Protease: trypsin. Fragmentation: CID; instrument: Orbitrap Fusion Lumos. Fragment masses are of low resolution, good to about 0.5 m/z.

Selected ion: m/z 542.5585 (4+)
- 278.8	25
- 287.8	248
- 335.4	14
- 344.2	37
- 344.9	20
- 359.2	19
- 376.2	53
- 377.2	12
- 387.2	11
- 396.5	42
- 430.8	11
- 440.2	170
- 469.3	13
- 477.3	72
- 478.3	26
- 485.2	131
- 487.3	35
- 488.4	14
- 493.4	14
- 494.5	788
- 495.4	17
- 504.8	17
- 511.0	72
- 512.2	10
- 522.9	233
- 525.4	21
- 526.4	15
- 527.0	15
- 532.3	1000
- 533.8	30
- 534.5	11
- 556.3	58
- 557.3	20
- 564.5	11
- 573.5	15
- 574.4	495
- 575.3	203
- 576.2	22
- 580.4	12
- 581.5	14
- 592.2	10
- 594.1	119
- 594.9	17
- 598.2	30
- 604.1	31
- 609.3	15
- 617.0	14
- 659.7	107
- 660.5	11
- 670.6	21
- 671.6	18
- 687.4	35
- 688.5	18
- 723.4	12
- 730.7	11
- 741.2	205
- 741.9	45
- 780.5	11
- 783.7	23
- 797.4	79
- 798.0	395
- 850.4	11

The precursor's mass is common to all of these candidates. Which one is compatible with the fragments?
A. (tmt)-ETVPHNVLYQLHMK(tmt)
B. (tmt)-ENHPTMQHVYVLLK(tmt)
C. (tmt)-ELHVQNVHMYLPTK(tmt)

C.

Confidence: 99%
Identified fragments:
b(11)+++: 532.3
b(10)+++: 494.5
y(3)+: 574.4
y(3)++: 287.8
b(10)++: 741.2
y(3)+ 13C: 575.3
b(9)+++: 440.2
b(8)++: 594.1
b(9)++: 659.7
b(11)++: 797.4
y(2)+: 477.3
y(3)-H2O+: 556.3
y(1)+: 376.2
y(4)++: 344.2
y(4)+: 687.4
y(2)+ 13C: 478.3
b(7)++: 525.4
y(3)-H2O+ 13C: 557.3
y(4)+ 13C: 688.5
y(1)+ 13C: 377.2